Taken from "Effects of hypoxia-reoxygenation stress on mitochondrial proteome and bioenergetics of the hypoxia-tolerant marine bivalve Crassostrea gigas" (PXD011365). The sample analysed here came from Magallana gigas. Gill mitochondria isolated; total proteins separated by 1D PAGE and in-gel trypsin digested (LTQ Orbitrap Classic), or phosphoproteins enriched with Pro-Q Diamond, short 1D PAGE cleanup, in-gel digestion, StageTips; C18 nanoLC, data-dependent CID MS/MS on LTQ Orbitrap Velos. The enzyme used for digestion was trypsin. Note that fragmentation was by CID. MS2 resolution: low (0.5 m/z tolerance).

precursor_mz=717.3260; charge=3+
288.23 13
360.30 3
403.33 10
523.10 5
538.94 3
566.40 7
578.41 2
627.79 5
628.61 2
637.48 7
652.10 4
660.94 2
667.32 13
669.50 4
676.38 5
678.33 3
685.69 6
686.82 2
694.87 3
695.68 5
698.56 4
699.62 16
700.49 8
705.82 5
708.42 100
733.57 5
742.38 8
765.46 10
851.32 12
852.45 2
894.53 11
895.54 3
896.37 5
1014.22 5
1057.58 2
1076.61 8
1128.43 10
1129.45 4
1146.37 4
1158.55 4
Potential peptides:
  NGHNENDNPYVTQPIM(+15.99)YK (strong)
Mods: oxidation on M16; Molecular formula: C92H136N26O32S; Bonds covered: 6 of 17; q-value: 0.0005; Stretches of unproven order: N1-D7, N8-P9, P14-K18
Labelled peaks: b10++ at 578.41, b11++ at 627.79, y5 at 667.32, b12++ at 678.33, y11++ at 685.69, b13++ at 742.38, y7 at 896.37, y9 at 1158.55